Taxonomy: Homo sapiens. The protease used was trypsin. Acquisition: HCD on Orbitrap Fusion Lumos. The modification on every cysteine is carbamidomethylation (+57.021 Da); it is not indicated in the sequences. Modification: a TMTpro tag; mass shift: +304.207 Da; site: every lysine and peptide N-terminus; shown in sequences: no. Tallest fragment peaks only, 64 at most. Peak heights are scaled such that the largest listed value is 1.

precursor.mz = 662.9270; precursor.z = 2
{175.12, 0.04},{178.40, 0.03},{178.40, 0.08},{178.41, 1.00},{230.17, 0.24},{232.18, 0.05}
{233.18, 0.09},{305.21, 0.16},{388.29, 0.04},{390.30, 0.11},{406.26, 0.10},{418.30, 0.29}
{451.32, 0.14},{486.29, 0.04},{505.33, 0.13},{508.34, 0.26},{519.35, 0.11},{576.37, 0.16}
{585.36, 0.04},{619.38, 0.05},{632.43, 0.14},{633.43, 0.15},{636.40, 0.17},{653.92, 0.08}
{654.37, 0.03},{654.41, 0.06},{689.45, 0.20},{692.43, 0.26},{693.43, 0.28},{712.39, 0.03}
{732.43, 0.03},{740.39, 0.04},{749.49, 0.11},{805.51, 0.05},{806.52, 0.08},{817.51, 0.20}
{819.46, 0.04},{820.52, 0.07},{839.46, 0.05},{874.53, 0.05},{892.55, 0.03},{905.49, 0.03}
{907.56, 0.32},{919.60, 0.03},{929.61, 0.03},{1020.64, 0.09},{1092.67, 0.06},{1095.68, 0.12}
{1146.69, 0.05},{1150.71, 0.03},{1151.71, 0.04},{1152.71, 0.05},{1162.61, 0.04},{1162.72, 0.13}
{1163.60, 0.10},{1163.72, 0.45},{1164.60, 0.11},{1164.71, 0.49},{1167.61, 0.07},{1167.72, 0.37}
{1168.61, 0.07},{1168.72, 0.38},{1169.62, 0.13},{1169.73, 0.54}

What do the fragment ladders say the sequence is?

The uncharged mass of the precursor at m/z 662.9270 (2+) is 1323.839 Da.

Start at 19.018 (water plus a proton) and follow the y series from the C-terminus:
y1 451.32: +432.30 = K(+304.21)
y2 508.34: +57.02 = G
y3 636.40: +128.06 = Q
y4 749.49: +113.09 = L/I
y5 820.52: +71.03 = A
y6 907.56: +87.04 = S
Remaining mass between the last y ion and MH+: 417.29 = L/I with the terminal +304.21

Stepping through the b ions from the N-terminus, beginning from a proton (1.007):
b1 418.30: +417.29 = L/I with the terminal +304.21
b2 505.33: +87.03 = S
b3 576.37: +71.04 = A
b4 689.45: +113.08 = L/I
b5 817.51: +128.06 = Q
b6 874.53: +57.02 = G
From the last b ion to the whole peptide (MH+ - H2O): 432.31 = K(+304.21)

Match: ISALQGK, calculated mass 1323.837 Da. The ladders do not distinguish L from I.

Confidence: firm
Ions assigned: y1 +K = 451.32; y2 +G = 508.34; y3 +Q = 636.40; y4 +L = 749.49; y5 +A = 820.52; y6 +S = 907.56; b1 +I = 418.30; b2 +S = 505.33; b3 +A = 576.37; b4 +L = 689.45; b5 +Q = 817.51; b6 +G = 874.53; y3-NH3 = 619.38; a1 = 390.30; precursor-H2O++ = 653.92; precursor-NH3++ = 654.41; intact tag = 305.21